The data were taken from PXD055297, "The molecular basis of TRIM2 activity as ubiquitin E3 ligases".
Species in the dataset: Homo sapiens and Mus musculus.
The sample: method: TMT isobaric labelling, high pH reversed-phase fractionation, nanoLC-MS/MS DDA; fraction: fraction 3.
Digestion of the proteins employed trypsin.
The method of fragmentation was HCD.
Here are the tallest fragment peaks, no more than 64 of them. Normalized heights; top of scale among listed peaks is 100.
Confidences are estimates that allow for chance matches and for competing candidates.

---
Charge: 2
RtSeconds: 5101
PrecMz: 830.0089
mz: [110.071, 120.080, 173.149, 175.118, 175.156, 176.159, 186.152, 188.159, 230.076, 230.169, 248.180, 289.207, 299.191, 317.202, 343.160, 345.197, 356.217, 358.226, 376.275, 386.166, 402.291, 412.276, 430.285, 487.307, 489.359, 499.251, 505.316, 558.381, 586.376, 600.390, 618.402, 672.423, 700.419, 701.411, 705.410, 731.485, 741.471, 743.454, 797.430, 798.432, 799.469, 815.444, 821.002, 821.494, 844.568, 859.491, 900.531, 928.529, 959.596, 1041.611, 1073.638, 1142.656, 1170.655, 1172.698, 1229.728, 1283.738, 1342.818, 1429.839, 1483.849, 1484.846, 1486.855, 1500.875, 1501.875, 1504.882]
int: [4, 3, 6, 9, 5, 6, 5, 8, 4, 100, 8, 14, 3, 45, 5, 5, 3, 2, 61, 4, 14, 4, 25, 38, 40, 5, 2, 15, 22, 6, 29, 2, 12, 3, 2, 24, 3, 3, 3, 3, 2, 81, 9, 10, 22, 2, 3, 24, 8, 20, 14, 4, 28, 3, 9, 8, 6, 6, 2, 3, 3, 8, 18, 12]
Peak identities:
y1: 376.275
y2: 489.359
y3: 618.402
y4: 731.485
y5: 844.568
y6: 959.596
y7: 1073.638
y8: 1172.698
y9: 1229.728
y10: 1342.818
b1: 317.202
b2: 430.285
b3: 487.307
b4: 586.376
b5: 700.419
b6: 815.444
b7: 928.529
b8: 1041.611
b9: 1170.655
b10: 1283.738
y3-H2O: 600.390
b2-H2O: 412.276
b6-H2O: 797.430
a1: 289.207
a2: 402.291
a4: 558.381
a5: 672.423
a7: 900.531
a9: 1142.656
parent-H2O++: 821.002
parent-NH3++: 821.494
internal ND: 230.076
internal NDI: 343.160
internal ILE: 356.217
internal GVND: 386.166
tag ion: 230.169
b6-H2O 13C: 798.432
Proposed peptides: {"[+229.1629]-SLGVNDILEIK[+229.1629]": "confident, 99%"}
Theoretical neutral mass: 1658.0020 Da; Cleavages seen: 10 of 10; Neutral mass: 1658.003 Da; Stretches of unproven order: none